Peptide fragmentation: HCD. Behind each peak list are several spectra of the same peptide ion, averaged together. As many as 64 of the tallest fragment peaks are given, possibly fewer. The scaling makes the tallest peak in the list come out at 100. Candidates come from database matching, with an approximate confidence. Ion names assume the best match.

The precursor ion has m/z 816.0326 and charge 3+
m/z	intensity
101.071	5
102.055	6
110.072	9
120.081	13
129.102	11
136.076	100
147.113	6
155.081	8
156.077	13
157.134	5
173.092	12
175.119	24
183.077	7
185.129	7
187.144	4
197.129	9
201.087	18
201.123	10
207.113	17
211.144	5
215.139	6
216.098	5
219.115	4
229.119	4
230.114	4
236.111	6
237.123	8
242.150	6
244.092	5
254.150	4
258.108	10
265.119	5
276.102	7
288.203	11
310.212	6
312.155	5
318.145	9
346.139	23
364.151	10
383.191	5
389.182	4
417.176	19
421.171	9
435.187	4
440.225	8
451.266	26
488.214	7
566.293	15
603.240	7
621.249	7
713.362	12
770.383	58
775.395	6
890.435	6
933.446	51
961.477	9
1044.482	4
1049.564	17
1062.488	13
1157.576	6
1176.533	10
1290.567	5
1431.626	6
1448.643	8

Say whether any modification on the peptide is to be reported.
No, there is none to report.

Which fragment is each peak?
m/z 175.12: y1
m/z 288.20: y2
m/z 451.27: y3
m/z 566.29: y4
m/z 713.36: y5
m/z 770.38: y6
m/z 933.45: y7
m/z 1062.49: y8
m/z 1176.53: y9
m/z 1290.57: y10
m/z 1448.64: y12
m/z 201.09: b2
m/z 364.15: b3
m/z 435.19: b4
m/z 621.25: b6
m/z 1044.48: y8-H2O
m/z 1431.63: y12-NH3
m/z 183.08: b2-H2O
m/z 346.14: b3-H2O
m/z 417.18: b4-H2O
m/z 488.21: b5-H2O
m/z 603.24: b6-H2O
m/z 102.06: a1
m/z 173.09: a2
m/z 187.14: internal IT-CO
m/z 197.13: internal IT-H2O
m/z 201.12: internal DI-CO
m/z 215.14: internal IT
m/z 216.10: internal TN
m/z 229.12: internal DI
m/z 237.12: internal TY-CO
m/z 244.09: internal NE
m/z 258.11: internal AAD
m/z 265.12: internal TY
m/z 421.17: internal YAAD
m/z 120.08: F immonium
m/z 136.08: Y immonium

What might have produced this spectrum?
EAYAADITYGTNNEYGFDYLR
Match probability: 0.99